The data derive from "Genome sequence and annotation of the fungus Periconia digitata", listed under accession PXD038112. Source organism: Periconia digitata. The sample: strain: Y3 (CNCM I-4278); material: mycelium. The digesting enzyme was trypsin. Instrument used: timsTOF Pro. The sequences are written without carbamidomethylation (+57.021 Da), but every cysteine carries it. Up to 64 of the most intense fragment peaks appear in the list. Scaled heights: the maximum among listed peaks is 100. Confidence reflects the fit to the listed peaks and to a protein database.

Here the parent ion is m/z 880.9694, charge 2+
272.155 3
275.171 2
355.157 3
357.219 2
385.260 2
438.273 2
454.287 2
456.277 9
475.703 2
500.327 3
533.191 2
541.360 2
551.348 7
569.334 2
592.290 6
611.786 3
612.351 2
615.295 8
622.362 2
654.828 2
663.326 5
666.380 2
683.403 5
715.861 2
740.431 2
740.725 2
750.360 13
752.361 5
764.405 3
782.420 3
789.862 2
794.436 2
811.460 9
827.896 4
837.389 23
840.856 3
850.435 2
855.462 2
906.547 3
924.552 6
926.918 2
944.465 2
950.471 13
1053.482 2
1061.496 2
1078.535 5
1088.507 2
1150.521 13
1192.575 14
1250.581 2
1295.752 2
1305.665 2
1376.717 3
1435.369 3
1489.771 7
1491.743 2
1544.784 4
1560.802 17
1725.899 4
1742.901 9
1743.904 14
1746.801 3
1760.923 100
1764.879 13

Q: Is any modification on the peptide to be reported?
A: No.

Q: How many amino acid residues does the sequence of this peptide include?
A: 18 residues.

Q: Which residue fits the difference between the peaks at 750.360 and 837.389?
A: The match is serine (S): gap 87.029, residue mass 87.032.

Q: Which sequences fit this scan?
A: {"TVALALNQLSSASETGAK": 0.99}

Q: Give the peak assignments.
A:
mz,ion
272.155,b3
275.171,y3
438.273,b5-H2O
456.277,b5
551.348,b6-H2O
592.290,y6
663.326,y7
666.380,b7-NH3
683.403,b7
750.360,y8
794.436,b8-NH3
811.460,b8
837.389,y9
906.547,b9-H2O
924.552,b9
950.471,y10
1061.496,y11-NH3
1078.535,y11
1192.575,y12
1305.665,y13
1376.717,y14
1489.771,y15
1560.802,y16
1760.923,prec

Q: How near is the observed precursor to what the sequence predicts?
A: Computed m/z 880.9731, giving -4.2 ppm error.